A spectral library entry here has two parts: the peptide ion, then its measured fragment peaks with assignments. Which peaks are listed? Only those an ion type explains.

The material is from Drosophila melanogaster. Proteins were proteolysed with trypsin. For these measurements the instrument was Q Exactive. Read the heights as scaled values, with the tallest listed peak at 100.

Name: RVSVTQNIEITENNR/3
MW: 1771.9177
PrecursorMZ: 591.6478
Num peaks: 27
175.1191 18 y1+
197.1284 6 int IT-H2O
201.1233 6 int VT
215.1390 10 int IT
243.1346 8 int IE
263.1620 6 b5-H2O++
327.1907 10 b6-H2O++
393.2170 16 b7++
403.2050 19 y3+
442.2775 30 b4+
449.7588 9 b8++
525.3142 13 b5-H2O+
532.2474 25 y4+
543.3262 21 b5+
633.2939 78 y5+
671.3845 38 b6+
746.3785 69 y6+
757.4347 12 a7+
768.4058 7 b7-NH3+
785.4263 100 b7+
857.4087 13 y7-H2O+
870.5205 9 a8+
875.4218 99 y7+
898.5131 13 b8+
988.5100 8 y8+
1010.5287 8 b9-NH3+
1027.5533 30 b9+
How sure: 99%